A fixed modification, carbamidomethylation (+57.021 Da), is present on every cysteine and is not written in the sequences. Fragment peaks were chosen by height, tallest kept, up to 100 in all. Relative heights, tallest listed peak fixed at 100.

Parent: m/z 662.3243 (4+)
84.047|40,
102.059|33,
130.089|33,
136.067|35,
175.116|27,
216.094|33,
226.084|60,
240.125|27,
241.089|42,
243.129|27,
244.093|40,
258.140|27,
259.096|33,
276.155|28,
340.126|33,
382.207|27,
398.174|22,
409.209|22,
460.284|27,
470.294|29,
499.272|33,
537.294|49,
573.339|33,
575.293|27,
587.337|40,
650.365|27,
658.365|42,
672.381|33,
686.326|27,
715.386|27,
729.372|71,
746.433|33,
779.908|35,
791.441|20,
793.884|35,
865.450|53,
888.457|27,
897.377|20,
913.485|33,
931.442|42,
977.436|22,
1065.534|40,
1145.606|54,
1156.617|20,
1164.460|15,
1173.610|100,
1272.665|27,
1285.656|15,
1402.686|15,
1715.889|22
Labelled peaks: 276.155 = y2 +Q(+0.98)K, 460.284 = y4 +AL, 575.293 = y5 +D, 409.209 = y7^2 +NQ, 931.442 = y8 +N, 1173.610 = b10, 1272.665 = b11 +V, 729.372 = b13^2 +AN, 686.326 = y6-17, 913.485 = b8-17, 1145.606 = a10
Shortlist:
#1 RQAAAYIRNEVANEENNQDALQ(+0.98)K [50%]
#2 ELLNM(+15.99)EENQDALLYYQLLDFR [5%]
More than one sequence is compatible with the scan.
Neutral mass: 2645.268 Da

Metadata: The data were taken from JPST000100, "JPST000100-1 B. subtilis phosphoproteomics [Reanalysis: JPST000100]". The specimen is from Bacillus subtilis. Digest: trypsin. Mass spectrometer used: TripleTOF 5600.